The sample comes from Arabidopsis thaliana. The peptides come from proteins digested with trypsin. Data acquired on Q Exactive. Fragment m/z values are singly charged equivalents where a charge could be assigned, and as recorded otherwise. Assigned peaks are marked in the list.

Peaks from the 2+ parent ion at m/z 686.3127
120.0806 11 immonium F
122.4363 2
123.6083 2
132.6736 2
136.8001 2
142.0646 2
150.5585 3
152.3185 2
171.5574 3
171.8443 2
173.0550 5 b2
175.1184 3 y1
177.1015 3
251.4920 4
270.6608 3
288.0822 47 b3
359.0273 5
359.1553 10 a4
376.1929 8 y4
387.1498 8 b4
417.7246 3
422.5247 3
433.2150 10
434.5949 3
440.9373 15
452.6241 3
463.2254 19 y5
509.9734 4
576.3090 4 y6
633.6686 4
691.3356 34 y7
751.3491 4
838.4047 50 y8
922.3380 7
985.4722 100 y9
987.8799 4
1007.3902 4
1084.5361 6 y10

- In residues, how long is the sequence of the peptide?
  Length: 13 residues.

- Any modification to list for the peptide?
  Modifications to report: none.

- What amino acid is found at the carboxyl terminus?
  Arginine, R.

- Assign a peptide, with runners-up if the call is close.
  - DGDVFFDISGGSR	very strong

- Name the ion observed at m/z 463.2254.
  m/z 463.2254 is assigned as y5, that is, the last 5 residues (SGGSR), charge 1+.

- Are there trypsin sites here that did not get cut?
  No missed cleavages.